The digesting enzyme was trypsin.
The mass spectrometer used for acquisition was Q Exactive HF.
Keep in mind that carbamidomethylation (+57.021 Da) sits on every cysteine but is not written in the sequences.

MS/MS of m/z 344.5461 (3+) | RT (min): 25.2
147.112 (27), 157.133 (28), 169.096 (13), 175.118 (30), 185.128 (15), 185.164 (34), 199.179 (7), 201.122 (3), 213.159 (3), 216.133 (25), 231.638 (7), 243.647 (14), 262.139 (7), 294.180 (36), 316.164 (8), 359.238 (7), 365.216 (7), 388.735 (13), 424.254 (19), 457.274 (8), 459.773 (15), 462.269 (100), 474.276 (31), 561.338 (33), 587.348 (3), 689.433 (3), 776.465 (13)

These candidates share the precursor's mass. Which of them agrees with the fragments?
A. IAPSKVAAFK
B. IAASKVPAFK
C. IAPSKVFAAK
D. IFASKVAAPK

B
The number of matched b and y ions is 6 for A, 12 for B, 4 for C and 2 for D.

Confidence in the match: 99%
Ions assigned: y4 (462.269) | y2 (294.180) | y5 (561.338) | a2 (157.133) | y1 (147.112) | internal-SK (216.133) | y8^2 (424.254) | b2 (185.128) | y9^2 (459.773) | y7^2 (388.735) | internal-PA (169.096) | y7 (776.465) | internal-PAF (316.164) | y4^2 (231.638) | y3 (365.216) | y6 (689.433)